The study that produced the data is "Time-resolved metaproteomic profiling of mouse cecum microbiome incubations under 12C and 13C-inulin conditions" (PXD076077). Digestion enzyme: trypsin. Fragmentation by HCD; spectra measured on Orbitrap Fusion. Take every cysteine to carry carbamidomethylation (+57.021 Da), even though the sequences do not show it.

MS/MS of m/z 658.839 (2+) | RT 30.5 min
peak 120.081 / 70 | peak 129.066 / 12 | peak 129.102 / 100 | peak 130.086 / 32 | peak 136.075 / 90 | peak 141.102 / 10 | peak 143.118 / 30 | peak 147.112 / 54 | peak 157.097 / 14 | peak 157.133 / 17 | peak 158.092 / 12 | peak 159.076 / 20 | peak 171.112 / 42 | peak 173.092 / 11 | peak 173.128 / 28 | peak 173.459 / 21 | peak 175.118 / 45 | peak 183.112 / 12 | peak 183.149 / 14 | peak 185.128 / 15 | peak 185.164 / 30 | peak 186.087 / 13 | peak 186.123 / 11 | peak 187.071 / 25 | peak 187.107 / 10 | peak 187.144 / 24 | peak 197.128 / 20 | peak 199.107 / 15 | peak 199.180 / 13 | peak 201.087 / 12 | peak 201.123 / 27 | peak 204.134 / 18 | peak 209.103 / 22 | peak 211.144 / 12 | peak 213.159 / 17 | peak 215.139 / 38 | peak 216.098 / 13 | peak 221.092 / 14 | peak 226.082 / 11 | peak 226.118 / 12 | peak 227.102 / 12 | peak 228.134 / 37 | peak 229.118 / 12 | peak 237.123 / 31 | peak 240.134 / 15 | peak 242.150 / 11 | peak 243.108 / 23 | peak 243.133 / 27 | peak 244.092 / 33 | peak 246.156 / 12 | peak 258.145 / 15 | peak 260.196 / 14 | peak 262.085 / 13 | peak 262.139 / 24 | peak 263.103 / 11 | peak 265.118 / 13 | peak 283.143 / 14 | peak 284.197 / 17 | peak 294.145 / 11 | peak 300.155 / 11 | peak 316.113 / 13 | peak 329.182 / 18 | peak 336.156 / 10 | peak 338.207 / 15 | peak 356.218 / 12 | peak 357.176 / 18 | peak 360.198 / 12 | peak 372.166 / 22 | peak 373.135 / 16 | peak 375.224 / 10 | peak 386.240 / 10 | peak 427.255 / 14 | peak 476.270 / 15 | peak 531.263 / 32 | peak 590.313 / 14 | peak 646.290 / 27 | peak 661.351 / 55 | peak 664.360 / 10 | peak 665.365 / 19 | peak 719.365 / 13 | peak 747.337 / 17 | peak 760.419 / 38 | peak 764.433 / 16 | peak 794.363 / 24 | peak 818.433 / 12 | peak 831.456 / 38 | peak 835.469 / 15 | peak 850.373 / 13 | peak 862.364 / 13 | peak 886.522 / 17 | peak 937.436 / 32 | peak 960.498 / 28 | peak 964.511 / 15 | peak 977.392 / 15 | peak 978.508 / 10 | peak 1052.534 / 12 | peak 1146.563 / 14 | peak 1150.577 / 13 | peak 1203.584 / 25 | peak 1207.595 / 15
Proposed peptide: LGGEEAVANTLDK (prob. 0.99)
Modified residues: none
Chemical formula: C55H93N15O22
Intensity explained: 33%
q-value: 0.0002
Order not fixed by the main ion series: none
Labelled peaks: y1 at 147.11; y2 at 262.14; y3 at 375.22; y4 at 476.27; y5 at 590.31; y6 at 661.35; y7 at 760.42; y8 at 831.46; y9 at 960.50; y11 at 1146.56; y12 at 1203.58; b2 at 171.11; b3 at 228.13; b4 at 357.18; y1-H2O at 129.10; y1-NH3 at 130.09; a2 at 143.12; a4 at 329.18; int GGE-H2O at 226.08; int AVA at 242.15; int GGE at 244.09; int EAV at 300.16; int GEE at 316.11; int GGEE at 373.14